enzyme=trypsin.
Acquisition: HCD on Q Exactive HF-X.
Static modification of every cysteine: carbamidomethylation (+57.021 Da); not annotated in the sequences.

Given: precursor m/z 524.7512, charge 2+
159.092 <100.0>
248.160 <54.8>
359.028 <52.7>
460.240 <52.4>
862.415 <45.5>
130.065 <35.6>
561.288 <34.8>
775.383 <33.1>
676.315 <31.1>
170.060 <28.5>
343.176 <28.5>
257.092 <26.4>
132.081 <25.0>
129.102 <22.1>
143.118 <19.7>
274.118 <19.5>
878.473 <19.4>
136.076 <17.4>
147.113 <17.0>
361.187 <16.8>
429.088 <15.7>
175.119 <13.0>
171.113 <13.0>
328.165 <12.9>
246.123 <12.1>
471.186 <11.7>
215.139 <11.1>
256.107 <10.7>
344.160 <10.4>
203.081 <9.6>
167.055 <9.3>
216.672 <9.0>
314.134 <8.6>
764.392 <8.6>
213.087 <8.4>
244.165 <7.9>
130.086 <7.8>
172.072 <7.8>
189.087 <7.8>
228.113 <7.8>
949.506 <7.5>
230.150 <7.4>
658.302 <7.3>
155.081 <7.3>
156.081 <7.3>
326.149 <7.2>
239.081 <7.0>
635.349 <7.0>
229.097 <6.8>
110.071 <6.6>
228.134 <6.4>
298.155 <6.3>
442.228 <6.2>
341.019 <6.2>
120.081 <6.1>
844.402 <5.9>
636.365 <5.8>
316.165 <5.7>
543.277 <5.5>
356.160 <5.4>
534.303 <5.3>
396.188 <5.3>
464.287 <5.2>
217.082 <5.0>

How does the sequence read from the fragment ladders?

From precursor m/z 524.7512 and charge 2+, the neutral mass comes to 1047.488 Da.

y series read C-terminus first; origin at water plus a proton (19.018):
y1 147.113: +128.095 = K
y2 248.160: +101.047 = T
y4 460.240: +212.080 = perhaps D + P (order unknown)
y5 561.288: +101.048 = T
y6 676.315: +115.027 = D
y7 775.383: +99.068 = V
y8 862.415: +87.032 = S
What is left from the last y ion to MH+: 186.08 = W

Together the steps give WSVDT<gap 212.080>TK, with each open stretch written as its mass.

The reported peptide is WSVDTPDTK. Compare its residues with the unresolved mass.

212.080 Da is PD, whose residues add up to 212.080.
Peptide mass: 1047.487 Da (calculated).

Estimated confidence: 99%
Explained peaks: 129.102 -> y1-H2O, 130.086 -> y1-NH3, 147.113 -> y1, 159.092 -> imm W, 189.087 -> internal DT-CO, 213.087 -> internal PD, 217.082 -> internal DT, 230.150 -> y2-H2O, 246.123 -> a2, 248.160 -> y2, 256.107 -> b2-H2O, 274.118 -> b2, 314.134 -> internal DTP, 442.228 -> y4-H2O, 460.240 -> y4, 543.277 -> y5-H2O, 561.288 -> y5, 658.302 -> y6-H2O, 676.315 -> y6, 775.383 -> y7, 844.402 -> y8-H2O, 862.415 -> y8